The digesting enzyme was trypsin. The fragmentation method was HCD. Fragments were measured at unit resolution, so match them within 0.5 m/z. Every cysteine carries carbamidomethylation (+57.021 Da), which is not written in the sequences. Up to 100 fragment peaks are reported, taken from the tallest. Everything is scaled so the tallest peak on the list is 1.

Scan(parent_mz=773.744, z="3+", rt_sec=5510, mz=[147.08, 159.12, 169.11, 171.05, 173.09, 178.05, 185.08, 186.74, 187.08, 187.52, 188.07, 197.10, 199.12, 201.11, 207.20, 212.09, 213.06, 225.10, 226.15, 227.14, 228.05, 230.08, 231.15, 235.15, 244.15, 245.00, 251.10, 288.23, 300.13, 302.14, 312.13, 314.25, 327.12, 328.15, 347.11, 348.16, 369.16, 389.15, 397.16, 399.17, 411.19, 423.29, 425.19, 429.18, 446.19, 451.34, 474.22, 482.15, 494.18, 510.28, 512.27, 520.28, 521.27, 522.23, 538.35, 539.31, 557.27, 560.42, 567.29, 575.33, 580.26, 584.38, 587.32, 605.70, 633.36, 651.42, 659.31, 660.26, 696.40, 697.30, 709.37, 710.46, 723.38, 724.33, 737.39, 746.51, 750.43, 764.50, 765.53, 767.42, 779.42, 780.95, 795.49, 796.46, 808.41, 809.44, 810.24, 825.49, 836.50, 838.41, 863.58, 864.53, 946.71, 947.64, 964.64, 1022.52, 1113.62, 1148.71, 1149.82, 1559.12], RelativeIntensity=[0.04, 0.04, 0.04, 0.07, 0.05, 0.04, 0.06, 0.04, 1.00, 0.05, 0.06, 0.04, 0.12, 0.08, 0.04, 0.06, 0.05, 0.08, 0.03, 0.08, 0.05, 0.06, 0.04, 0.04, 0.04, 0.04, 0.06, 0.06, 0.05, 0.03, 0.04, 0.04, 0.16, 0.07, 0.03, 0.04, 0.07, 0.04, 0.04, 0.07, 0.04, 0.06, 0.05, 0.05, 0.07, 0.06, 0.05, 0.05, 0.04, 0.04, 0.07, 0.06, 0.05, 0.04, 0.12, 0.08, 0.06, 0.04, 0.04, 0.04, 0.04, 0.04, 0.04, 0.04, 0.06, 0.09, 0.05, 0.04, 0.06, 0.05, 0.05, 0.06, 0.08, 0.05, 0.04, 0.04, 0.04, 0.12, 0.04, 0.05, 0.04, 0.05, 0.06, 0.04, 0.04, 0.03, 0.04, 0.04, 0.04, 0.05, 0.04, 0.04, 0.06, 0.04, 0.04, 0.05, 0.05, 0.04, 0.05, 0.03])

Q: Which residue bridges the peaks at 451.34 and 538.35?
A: Spacing 87.01 -> serine (S), residue mass 87.03.

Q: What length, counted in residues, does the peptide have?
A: 21 residues long.

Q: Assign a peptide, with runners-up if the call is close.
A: LLSHSLLVTLACHLPNDFTPA 0.99

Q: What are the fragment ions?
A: {"y(2)-H2O": 169.11, "y(2)": 187.08, "a(2)": 199.12, "b(2)": 227.14, "y(3)": 288.23, "b(3)": 314.25, "b(4)": 451.34, "b(5)-H2O": 520.28, "b(5)": 538.35, "b(6)-H2O": 633.36, "b(6)": 651.42, "b(7)-H2O": 746.51, "b(7)": 764.50, "b(7) iso1": 765.53, "b(8)": 863.58, "b(9)": 964.64, "b(11)": 1148.71}

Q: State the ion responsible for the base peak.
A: For m/z 187.08, the assignment is y(2): the last 2 residues (PA), charge 1+.

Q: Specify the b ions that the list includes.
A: b2, b3, b4, b5, b6, b7, b8, b9 and b11.

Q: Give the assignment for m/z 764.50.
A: At m/z 764.50: b(7), corresponding to the first 7 residues (LLSHSLL), charge 1+.

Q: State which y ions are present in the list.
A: y2 and y3.